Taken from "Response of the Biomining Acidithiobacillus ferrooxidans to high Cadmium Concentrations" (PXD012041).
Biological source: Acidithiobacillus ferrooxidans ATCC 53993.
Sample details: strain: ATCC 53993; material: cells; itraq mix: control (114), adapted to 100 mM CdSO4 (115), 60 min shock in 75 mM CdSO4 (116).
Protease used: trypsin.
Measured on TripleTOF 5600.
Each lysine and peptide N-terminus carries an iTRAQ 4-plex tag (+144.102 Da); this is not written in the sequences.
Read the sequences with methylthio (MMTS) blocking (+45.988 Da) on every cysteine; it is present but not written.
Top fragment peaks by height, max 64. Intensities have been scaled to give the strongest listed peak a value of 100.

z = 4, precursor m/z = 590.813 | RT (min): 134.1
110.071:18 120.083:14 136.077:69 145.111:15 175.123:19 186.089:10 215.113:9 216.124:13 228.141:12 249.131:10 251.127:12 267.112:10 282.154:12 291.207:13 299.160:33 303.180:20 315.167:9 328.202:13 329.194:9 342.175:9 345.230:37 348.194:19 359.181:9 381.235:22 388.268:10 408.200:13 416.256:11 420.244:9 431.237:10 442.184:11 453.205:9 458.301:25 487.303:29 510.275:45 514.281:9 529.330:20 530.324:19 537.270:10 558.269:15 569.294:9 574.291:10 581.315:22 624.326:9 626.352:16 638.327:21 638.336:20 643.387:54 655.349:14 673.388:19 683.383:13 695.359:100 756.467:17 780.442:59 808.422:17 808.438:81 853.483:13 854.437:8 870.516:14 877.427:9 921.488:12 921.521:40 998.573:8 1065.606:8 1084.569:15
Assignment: VHEAGGLLYYDGANLNAILGR [firm, 99%]
PTMs: only the fixed ones | Share of listed intensity explained: 58% | From protein: glycine dehydrogenase (aminomethyl-transferring) (DN052_02095, A0A2W1K911) | Taxon: Acidithiobacillus ferrooxidans | Order not fixed by the main ion series: V1-H2, G12-A13, N16-A17, L19-R21
Ions assigned:
110.071  H immonium
136.077  Y immonium
186.089  internal AN
215.113  y2-NH3
282.154  b4-H2O(2+)
328.202  y3-NH3
342.175  internal NLN
345.230  y3
381.235  b2
458.301  y4
510.275  b3
581.315  b4
624.326  b10(2+)
626.352  y6-NH3
638.336  b5
643.387  y6
695.359  b6
756.467  y7
780.442  a7
808.438  b7
853.483  y8-NH3
870.516  y8
921.521  b8
998.573  y10
1084.569  b20-H2O(2+)